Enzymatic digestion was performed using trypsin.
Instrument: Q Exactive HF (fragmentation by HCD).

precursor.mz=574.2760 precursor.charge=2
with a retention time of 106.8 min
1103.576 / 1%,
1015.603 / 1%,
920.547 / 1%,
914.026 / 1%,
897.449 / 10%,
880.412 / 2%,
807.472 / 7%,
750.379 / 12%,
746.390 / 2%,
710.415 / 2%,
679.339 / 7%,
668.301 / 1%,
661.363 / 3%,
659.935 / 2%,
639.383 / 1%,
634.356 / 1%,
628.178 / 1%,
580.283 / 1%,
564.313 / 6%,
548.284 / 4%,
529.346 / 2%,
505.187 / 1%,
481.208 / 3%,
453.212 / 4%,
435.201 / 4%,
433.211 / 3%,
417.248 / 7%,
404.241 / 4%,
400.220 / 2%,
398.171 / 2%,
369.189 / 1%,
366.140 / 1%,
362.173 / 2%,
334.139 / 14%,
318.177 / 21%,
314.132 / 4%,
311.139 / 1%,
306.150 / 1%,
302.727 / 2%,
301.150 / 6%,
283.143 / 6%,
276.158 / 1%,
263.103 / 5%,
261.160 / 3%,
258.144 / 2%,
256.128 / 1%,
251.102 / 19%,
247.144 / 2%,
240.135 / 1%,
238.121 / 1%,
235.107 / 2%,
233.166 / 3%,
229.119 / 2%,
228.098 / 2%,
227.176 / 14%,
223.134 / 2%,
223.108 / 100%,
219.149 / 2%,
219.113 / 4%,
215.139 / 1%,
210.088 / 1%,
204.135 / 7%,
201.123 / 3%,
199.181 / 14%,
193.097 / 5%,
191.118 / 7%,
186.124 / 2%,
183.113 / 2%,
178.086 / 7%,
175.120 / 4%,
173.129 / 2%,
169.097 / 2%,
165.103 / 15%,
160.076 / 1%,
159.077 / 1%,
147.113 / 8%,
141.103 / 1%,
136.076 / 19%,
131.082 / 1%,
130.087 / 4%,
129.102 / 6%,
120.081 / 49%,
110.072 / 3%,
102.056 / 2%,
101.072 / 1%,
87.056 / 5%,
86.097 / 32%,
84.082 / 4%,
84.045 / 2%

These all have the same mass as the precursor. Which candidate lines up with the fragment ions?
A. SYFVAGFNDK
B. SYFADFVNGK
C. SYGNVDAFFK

Best fit: B
The b and y ions that match come to 6 for A, 10 for B and 3 for C.

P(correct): 0.99
Annotated peaks: 147.113 [y1], 204.135 [y2], 318.177 [y3], 417.248 [y4], 564.313 [y5], 679.339 [y6], 750.379 [y7], 897.449 [y8], 251.102 [b2], 398.171 [b3], 129.102 [y1-18], 130.087 [y1-17], 186.124 [y2-18], 301.150 [y3-17], 400.220 [y4-17], 880.412 [y8-17], 223.108 [a2], 191.118 [int FA-28], 219.113 [int FA], 219.149 [int FV-28], 235.107 [int DF-28], 247.144 [int FV], 263.103 [int DF], 283.143 [int YF-28], 311.139 [int YF], 334.139 [int FAD], 362.173 [int DFV], 433.211 [int ADFV], 481.208 [int FADF], 84.082 [immonium K-17], 87.056 [immonium N], 120.081 [immonium F], 136.076 [immonium Y]